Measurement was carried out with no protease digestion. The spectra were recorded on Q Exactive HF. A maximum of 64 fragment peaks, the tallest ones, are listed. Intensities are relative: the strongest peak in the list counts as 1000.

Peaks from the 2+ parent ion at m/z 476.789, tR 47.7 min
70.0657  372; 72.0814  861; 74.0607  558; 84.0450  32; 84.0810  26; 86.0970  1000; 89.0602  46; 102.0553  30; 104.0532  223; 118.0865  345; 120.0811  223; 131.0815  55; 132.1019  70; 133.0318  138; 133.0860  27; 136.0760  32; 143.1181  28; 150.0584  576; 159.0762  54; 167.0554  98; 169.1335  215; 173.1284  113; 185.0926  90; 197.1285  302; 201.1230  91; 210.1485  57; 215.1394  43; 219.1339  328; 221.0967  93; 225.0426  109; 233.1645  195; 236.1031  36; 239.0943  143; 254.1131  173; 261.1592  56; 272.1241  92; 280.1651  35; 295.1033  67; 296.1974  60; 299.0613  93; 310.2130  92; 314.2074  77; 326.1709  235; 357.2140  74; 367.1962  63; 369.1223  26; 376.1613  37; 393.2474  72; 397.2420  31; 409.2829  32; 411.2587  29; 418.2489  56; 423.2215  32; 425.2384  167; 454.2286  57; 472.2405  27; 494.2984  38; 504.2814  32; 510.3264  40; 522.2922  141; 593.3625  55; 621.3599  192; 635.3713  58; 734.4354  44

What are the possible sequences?
VPVEPVLTV, firm

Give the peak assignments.
70.0657 -> P immonium | 72.0814 -> V immonium | 74.0607 -> T immonium | 84.0450 -> E-H2O immonium | 86.0970 -> L/I immonium | 102.0553 -> E immonium | 118.0865 -> y_1 | 169.1335 -> a_2 | 197.1285 -> b_2 | 201.1230 -> y_2-H2O | 215.1394 -> int. LT | 219.1339 -> y_2 | 296.1974 -> b_3 | 310.2130 -> int. PVL | 314.2074 -> y_3-H2O | 326.1709 -> int. PVE | 397.2420 -> a_4 | 411.2587 -> int. PVLT | 423.2215 -> int. PVEP | 425.2384 -> b_4 | 494.2984 -> a_5 | 504.2814 -> b_5-H2O | 510.3264 -> y_5-H2O | 522.2922 -> b_5 | 593.3625 -> a_6 | 621.3599 -> b_6

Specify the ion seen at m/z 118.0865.
m/z 118.0865 is labelled y_1, which refers to the last residue (V), charge 1+.

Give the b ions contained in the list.
b2, b3, b4, b5 and b6.

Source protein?
Pinin (PNN, Q9H307), residues 540 to 548.

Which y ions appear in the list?
y1 and y2.